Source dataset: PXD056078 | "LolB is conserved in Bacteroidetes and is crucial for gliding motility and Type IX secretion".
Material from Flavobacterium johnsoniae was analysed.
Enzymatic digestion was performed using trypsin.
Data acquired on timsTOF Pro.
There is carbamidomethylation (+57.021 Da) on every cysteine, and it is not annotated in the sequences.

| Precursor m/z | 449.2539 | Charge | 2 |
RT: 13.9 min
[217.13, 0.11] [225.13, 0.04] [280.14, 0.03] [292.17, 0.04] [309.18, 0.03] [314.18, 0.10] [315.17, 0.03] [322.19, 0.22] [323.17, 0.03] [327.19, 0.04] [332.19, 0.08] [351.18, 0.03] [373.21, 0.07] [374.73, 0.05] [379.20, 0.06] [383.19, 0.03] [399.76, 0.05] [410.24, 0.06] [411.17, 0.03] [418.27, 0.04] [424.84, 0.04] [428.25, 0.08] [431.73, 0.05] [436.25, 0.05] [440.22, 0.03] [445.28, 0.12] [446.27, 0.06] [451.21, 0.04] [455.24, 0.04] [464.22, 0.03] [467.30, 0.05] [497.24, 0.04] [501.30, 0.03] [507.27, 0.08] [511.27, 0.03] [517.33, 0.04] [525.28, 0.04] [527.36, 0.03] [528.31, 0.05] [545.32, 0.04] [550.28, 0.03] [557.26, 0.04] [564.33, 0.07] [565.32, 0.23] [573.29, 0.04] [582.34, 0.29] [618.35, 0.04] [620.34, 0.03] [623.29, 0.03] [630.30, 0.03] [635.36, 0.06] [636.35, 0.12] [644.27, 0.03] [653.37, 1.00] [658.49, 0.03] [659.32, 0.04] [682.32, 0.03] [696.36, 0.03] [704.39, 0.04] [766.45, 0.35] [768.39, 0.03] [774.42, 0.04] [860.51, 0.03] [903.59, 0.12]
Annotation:
y3 +QGK 332.19
y4 +L 445.28
y5 +H 582.34
y6 +A 653.37
y6^2 327.19
y7 +I 766.45
y3-NH3 315.17
y4-NH3 428.25
y6-NH3 636.35
a2 217.13
IAH internal 322.19
Matches:
  MIAHLQGK (high)
Modifications: none
Calculated monoisotopic mass: 896.4902 Da
Precursor mass error: +3.4 ppm
Explained intensity: 49%
Bond coverage: 5 of 7
Protein match: Holliday junction branch migration complex subunit RuvA (ruvA, A0A1M6RDB3)
Residues: 1-8
Observed mass: 896.493 Da
Order taken from the database: Q6-K8